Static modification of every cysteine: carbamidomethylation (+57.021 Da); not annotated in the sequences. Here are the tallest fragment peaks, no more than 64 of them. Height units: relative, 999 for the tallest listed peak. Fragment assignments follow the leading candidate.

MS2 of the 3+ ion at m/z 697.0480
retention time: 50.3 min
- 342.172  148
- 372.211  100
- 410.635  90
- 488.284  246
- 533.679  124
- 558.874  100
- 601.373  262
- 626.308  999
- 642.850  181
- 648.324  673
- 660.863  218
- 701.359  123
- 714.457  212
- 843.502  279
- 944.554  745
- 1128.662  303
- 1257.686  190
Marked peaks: 488.284: y4 | 601.373: y5 +I | 714.457: y6 +L | 843.502: y7 +E | 944.554: y8 +T | 1128.662: y10 +AL | 701.359: b7 | 1257.686: y11-H2O
Candidate: INVASSEIM(ox)ALTELINNLK, probability 90%
Modifications: oxidation on M9; Chemical formula: C90H157N23O31S; Calculated mass: 2088.1137 Da; Bonds covered: 7 of 18; Observed mass: 2088.122 Da; Order not shown by the fragments: I1-E7, I8-M9, A10-L11, N16-K19

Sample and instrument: Sample organism: Arabidopsis thaliana. Proteins were subjected to digestion with trypsin. These spectra were measured on Q Exactive.